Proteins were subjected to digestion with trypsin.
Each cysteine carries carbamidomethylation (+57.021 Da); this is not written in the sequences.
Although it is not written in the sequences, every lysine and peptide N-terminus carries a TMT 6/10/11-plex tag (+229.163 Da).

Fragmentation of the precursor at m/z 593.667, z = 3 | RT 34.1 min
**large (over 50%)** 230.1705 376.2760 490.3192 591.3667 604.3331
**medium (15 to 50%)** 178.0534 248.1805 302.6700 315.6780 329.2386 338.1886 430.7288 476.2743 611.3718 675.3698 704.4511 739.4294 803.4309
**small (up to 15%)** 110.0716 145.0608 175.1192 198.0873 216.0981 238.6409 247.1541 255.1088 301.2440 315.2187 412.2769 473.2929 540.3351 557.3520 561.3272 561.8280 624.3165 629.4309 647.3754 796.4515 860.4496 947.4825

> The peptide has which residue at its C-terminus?
Lysine (K)

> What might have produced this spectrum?
VM[Oxidation]QAQGSQLTNK
Confidence: 0.99

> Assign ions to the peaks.
| m/z | ion |
|---|---|
| 145.06 | int. GS |
| 198.09 | int. SQ-H2O |
| 216.10 | int. SQ |
| 230.17 | intact tag |
| 301.24 | a1+ |
| 329.24 | b1+ |
| 376.28 | y1+ |
| 412.28 | b2-CH4SO+ |
| 473.29 | y2-NH3+ |
| 476.27 | b2+ |
| 490.32 | y2+ |
| 540.34 | b3-CH4SO+ |
| 591.37 | y3+ |
| 604.33 | b3+ |
| 611.37 | b4-CH4SO+ |
| 647.38 | a4+ |
| 675.37 | b4+ |
| 704.45 | y4+ |
| 739.43 | b5-CH4SO+ |
| 796.45 | b6-CH4SO+ |
| 803.43 | b5+ |
| 860.45 | b6+ |
| 947.48 | b7+ |